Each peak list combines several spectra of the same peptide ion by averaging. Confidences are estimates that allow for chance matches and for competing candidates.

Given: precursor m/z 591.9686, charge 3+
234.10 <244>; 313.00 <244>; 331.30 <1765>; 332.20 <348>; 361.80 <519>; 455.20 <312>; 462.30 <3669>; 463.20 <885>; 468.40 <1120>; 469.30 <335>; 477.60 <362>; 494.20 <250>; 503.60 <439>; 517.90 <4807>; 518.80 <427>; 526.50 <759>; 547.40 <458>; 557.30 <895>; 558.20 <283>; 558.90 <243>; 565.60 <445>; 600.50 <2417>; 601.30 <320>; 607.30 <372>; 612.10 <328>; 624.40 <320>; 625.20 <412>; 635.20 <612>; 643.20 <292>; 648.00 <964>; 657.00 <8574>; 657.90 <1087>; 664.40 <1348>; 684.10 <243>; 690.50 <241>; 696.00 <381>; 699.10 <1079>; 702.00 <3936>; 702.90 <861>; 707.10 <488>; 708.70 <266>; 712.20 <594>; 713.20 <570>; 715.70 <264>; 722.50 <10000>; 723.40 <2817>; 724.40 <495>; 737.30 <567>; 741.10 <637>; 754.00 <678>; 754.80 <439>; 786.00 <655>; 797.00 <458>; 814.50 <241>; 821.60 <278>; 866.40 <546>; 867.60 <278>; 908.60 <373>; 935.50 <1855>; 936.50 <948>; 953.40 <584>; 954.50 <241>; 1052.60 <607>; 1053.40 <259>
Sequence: HLM(+15.99)PELESVFLMPSK, confident, 99%
Modified residues: oxidation on M3; Matched intensity: 67%; Source protein: Phosphopantetheine adenylyltransferase (coaD, P0A6I6); Position in protein: 108-122; Protein's organism: Escherichia coli
Assignments:
y6	722.50
b11 2+	657.00
b9-H2O 2+	517.90
y4	462.30
y6 isotope	723.40
b10 2+	600.50
b8-H2O	935.50
y3	331.30
b8-H2O 2+	468.40
b11-H2O 2+	648.00
b8-H2O isotope	936.50
y5-H2O	557.30
y4 isotope	463.20
b9	1052.60
b8	953.40
b6	737.30
b7	866.40
y8	908.60
b5	624.40
y5-H2O isotope	558.20
y7	821.60
b7 isotope	867.60
b9 isotope	1053.40
b14 2+	814.50
b8 isotope	954.50

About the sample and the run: Sample organism: Escherichia coli. Fragmentation method: CID. Expect fragment mass errors of up to 0.5 m/z.